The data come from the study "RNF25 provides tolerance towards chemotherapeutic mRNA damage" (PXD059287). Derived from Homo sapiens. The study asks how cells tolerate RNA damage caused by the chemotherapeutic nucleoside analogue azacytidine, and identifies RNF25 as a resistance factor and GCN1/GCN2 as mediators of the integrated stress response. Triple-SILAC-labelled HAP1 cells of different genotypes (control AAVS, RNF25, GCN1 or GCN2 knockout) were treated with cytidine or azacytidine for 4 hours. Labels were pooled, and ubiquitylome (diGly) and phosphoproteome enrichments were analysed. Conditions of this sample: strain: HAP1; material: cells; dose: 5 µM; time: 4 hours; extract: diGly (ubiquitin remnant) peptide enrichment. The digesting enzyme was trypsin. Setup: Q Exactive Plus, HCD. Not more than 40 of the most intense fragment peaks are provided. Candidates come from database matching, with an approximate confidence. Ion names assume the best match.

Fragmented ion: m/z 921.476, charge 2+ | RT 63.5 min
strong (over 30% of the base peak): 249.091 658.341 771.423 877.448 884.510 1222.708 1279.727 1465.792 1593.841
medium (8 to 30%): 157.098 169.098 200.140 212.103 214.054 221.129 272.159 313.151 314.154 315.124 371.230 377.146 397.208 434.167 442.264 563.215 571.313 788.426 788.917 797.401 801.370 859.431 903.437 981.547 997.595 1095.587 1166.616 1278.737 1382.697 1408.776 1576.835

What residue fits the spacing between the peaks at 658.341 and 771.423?
The interval measures 113.082 and matches leucine or isoleucine (L/I), residue mass 113.084.

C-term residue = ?
Arginine (R).

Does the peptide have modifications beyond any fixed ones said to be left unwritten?
Yes, the peptide is modified: oxidation on M2 and a heavy SILAC label on R17.

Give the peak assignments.
1279.73	y12
1222.71	y11
658.34	y6
771.42	y7
884.51	y8
1465.79	y14
249.09	b2
1593.84	y15
997.60	y9
272.16	y2
1408.78	y13
442.26	y4
788.43	y15-H2O++
377.15	b3
788.92	y15-NH3++
571.31	y5
1576.84	y15-NH3
563.22	b5
434.17	b4
313.15	b3-CH4SO
371.23	y3

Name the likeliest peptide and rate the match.
TM[Oxidation]QGEGPQLLLSEAVSR[Label:13C(6)15N(4)] 0.90

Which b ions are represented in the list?
b2, b3, b4 and b5.